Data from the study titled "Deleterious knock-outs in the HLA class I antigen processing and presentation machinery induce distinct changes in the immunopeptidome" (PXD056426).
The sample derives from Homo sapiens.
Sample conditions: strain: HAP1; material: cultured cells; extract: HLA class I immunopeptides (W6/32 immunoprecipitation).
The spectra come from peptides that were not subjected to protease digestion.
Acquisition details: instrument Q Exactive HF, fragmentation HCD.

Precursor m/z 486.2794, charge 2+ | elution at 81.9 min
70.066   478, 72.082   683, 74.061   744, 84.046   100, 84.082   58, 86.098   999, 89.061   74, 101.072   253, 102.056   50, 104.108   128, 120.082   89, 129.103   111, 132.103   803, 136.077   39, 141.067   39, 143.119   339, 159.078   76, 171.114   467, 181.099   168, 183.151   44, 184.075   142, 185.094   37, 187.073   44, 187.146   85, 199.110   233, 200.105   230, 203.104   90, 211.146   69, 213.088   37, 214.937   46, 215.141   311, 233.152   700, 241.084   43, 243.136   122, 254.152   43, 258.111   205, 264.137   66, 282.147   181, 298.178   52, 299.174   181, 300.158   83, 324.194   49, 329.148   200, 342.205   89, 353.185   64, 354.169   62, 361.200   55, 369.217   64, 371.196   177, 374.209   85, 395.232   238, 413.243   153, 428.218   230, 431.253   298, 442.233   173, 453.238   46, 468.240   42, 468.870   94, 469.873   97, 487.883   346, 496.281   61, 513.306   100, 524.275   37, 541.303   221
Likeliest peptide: VAQELPTTL
Estimated confidence: 0.99
Other candidates: none
Modifications: none
Calculated mass: 970.5335 Da
Error: +11.0 ppm
Matched intensity: 79%
Backbone bonds with an ion: 6 of 8
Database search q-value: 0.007
Measured neutral mass: 970.544 Da
Residues whose order the peaks leave open: V1-A2, P6-T7
Annotation:
86.098 → imm. L/I
132.103 → y1
74.061 → imm. T
233.152 → y2
72.082 → imm. V
70.066 → imm. P
171.114 → b2
143.119 → a2
215.141 → y2-H2O
431.253 → y4
101.072 → imm. Q
199.110 → PT internal
428.218 → b4
200.105 → AQ internal
541.303 → b5
258.111 → QE internal
329.148 → AQE internal
282.147 → b3-NH3
299.174 → b3
371.196 → QEL internal
442.233 → AQEL internal
181.099 → PT-H2O internal
413.243 → y4-H2O
243.136 → EL internal
84.046 → imm. E-H2O
513.306 → a5
203.104 → TT internal
300.158 → PTT internal
211.146 → LP internal
353.185 → QEL-H2O internal
102.056 → imm. E
183.151 → LP-CO internal
185.094 → TT-H2O internal
524.275 → b5-NH3